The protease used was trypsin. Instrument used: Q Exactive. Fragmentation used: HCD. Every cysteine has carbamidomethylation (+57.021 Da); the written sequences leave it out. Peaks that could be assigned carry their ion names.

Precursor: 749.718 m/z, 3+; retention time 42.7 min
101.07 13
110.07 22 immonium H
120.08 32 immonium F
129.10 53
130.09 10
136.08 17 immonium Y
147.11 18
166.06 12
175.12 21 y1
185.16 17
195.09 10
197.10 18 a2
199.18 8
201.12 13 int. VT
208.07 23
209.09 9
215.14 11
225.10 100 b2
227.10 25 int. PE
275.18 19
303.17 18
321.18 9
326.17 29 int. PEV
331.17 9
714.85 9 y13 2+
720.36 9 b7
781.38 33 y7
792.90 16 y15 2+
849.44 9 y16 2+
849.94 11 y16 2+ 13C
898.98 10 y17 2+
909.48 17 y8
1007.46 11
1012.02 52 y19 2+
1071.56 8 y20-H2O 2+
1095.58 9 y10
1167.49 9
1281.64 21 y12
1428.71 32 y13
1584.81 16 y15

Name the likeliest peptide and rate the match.
SHPEVIGVFGESVKGYGEVTR
Probability correct: 99%

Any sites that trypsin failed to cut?
1 left uncut: after K14.

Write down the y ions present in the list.
y1, y7, y8, y10, y12, y13, y15, y16, y17 and y19.

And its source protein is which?
Mitochondrial import inner membrane translocase subunit Tim21 (TIMM21, Q9BVV7), residues 151 to 171.